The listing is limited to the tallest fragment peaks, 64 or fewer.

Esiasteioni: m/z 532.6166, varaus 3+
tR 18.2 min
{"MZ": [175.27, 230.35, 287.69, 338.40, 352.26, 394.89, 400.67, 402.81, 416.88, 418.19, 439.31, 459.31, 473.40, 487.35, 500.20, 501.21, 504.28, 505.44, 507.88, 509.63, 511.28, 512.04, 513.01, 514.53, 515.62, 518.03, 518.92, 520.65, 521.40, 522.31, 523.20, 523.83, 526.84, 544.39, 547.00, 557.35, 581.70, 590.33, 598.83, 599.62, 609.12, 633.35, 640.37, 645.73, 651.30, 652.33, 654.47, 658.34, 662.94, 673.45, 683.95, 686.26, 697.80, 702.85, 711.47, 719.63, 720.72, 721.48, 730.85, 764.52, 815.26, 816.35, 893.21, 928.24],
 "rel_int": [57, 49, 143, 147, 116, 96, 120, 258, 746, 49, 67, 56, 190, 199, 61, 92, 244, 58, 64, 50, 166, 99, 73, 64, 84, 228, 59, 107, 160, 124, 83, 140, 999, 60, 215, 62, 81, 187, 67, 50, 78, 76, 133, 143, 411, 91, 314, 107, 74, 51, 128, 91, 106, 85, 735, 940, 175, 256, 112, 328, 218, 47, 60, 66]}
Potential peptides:
* [TMT6plex]-TSREEIFSQNR, probability 99%
Theoretical neutral mass: 1594.8266 Da
Share of listed intensity explained: 44%
Cleavages seen: 8 of 10
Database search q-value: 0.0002
Organism: Homo sapiens
Observed mass: 1594.828 Da
Residues whose order the peaks leave open: T1-S2, S8-Q9
Assignments:
  175.27 y1
  287.69 b3^2
  352.26 b4^2
  416.88 b5^2
  418.19 b2
  473.40 b6^2
  504.28 y4
  505.44 y4+i
  526.84 parent-H2O^3
  547.00 b7^2
  557.35 b3-NH3
  651.30 y5
  652.33 y5+i
  654.47 b9^2
  711.47 b10^2
  764.52 y6

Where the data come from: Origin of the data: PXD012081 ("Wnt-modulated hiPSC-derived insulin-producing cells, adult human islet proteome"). Sample: Homo sapiens. Recorded for this sample: run type: fraction series; material: hiPSC-derived pancreatic endocrine cells and adult pancreatic islets (mixed in TMT pool); extract: basic pH reversed-phase peptide fraction. Proteolysis: trypsin. Instrument: Orbitrap Fusion (fragmentation by CID). The fragment scans are low resolution (about ±0.5 m/z).